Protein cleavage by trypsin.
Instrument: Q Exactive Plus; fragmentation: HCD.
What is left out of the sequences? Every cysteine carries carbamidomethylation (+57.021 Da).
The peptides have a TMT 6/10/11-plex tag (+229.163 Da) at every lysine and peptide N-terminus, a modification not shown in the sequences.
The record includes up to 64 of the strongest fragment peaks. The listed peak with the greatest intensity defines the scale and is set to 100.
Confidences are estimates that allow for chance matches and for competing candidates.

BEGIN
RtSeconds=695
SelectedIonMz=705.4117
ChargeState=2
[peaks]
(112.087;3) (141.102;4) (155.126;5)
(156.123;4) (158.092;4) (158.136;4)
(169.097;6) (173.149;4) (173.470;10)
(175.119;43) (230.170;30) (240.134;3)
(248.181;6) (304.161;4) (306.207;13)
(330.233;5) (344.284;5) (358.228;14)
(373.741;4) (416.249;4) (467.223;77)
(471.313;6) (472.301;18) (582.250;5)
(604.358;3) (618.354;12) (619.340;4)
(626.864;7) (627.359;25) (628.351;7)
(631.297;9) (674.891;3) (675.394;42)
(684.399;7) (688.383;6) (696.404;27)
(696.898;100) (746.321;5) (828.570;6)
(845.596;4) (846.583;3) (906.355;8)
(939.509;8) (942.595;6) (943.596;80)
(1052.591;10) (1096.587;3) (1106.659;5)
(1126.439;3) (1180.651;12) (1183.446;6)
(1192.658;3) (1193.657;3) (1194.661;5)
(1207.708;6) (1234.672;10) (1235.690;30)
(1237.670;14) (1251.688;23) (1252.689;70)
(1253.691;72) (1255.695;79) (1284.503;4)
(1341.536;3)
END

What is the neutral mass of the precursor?
1408.809 Da, found by subtracting 1.00728 from the m/z and multiplying the difference by 2.

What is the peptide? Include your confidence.
QIKDYER
Certainty: near certain, 99%

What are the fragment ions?
112.087 = R-17 immonium, 158.092 = y1-17, 175.119 = y1, 230.170 = tag ion, 304.161 = y2, 330.233 = a1, 358.228 = b1, 467.223 = y3, 471.313 = b2, 472.301 = b4^2, 582.250 = y4, 618.354 = b6^2, 696.404 = parent-18^2, 696.898 = parent-17^2, 828.570 = b3, 939.509 = y5, 943.596 = b4, 1052.591 = y6, 1106.659 = b5, 1207.708 = a6, 1235.690 = b6

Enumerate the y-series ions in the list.
y1, y2, y3, y4, y5 and y6.

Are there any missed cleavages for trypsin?
1; cleavage was missed after K3.

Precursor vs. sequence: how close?
By calculation the m/z is 705.4113, which means an error of +0.6 ppm.

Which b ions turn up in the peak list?
b1, b2, b3, b4, b5 and b6.